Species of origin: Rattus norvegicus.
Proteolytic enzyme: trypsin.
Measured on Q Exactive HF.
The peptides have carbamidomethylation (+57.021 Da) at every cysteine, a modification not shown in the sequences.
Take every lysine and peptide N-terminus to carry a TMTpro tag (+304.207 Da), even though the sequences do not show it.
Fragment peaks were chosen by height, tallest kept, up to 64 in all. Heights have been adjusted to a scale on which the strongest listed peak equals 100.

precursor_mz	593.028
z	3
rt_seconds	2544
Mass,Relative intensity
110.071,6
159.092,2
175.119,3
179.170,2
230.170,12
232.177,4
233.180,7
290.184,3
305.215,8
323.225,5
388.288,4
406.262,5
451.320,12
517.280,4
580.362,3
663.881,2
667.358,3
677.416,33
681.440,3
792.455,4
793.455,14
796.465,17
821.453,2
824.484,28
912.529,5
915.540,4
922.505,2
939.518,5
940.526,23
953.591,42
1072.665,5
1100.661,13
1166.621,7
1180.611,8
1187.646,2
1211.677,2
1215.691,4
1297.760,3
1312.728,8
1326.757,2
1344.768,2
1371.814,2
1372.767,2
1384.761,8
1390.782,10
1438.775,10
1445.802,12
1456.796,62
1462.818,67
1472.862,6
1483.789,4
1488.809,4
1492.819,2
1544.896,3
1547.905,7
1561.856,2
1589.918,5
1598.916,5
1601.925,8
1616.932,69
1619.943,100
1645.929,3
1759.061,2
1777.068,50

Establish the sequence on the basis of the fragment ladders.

The uncharged mass of the precursor at m/z 593.028 (3+) is 1776.062 Da.

Reading from the C-terminal end, the y series starts at water plus a proton (19.018):
y1 451.320: +432.302 = K(+304.21)
y2 580.362: +129.042 = E
y3 677.416: +97.054 = P
y4 824.484: +147.068 = F
y5 939.518: +115.034 = D
y6 1371.814: +432.296 = K(+304.21)
Subtracting the last y ion from MH+: 405.26 = T with the terminal +304.21

b ions in order from the N-terminus, measured from a proton (1.007):
b1 406.262: +405.255 = T with the terminal +304.21
b3 953.591: +547.329 = maybe D + K(+304.21); order not shown
b4 1100.661: +147.070 = F
b6 1326.757: +226.096 = maybe E + P; order not shown
From the final b ion to the whole peptide (MH+ minus water): 432.30 = K(+304.21)

Match = TKDFPEK, mass (calc.) = 1776.060 Da.

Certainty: confident, 99%
Peaks accounted for:
precursor: 1777.068
b3: 953.591
y3: 677.416
y4: 824.484
b4: 1100.661
y1: 451.320
intact tag: 305.215
y5: 939.518
b1: 406.262
a4: 1072.665
y2: 580.362
b6++: 663.881
b6: 1326.757
y6: 1371.814